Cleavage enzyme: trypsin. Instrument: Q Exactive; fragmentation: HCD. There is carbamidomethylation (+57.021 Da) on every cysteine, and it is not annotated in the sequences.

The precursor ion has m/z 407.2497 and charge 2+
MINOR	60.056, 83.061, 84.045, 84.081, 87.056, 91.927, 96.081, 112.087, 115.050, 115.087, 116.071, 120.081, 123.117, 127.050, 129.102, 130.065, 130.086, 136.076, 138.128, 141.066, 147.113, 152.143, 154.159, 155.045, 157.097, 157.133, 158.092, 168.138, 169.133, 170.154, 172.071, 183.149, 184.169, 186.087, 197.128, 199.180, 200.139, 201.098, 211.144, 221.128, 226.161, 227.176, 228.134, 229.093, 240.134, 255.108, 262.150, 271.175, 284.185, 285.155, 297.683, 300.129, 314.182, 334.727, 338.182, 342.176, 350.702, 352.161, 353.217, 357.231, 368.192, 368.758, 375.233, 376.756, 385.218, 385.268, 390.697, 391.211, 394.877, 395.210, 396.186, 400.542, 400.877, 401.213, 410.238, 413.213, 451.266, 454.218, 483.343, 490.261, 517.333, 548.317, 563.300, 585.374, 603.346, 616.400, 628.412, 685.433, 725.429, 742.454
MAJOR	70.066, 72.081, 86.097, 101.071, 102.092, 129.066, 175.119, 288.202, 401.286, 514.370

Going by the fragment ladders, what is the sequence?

Given a precursor m/z of 407.2497 and a charge of 2+, the neutral mass equals 812.485 Da.

Take water plus a proton (19.018) as the start and read the y series from the C-terminus:
y1 175.119: +156.101 = R
y2 288.202: +113.083 = L/I
y3 401.286: +113.084 = L/I
y4 514.370: +113.084 = L/I
y5 628.412: +114.042 = N
y6 685.433: +57.021 = G
y7 742.454: +57.021 = G
Remaining mass between the last y ion and MH+: 71.04 = A

Start at 1.007 (a proton) and follow the b series from the N-terminus:
b? 129.066: +128.059 = perhaps Q, or A + G (order unknown)
b? 186.087: +57.021 = G
b? 300.129: +114.042 = N
b? 413.213: +113.084 = L/I
Whole peptide (MH+, less water) minus the last b ion: 382.27 = a gap (residues unknown)

The peptide assignment is AGGNIILR, for which the calculated mass is 812.487 Da. Note that the steps do not separate L from I.

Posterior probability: 0.99
Assigned peaks: y1 +R 175.119, y2 +L 288.202, y3 +I 401.286, y4 +I 514.370, y5 +N 628.412, y6 +G 685.433, y7 +G 742.454, b2 +AG 129.066, b3 +G 186.087, b4 +N 300.129, b5 +I 413.213, y2-NH3 271.175, y7-NH3 725.429, b5-NH3 396.186, a2 101.071, a3 158.092, a5 385.218, GGN internal 229.093, GNI internal 285.155, GGNI internal 342.176, imm L/I 86.097, imm N 87.056, imm R-NH3 112.087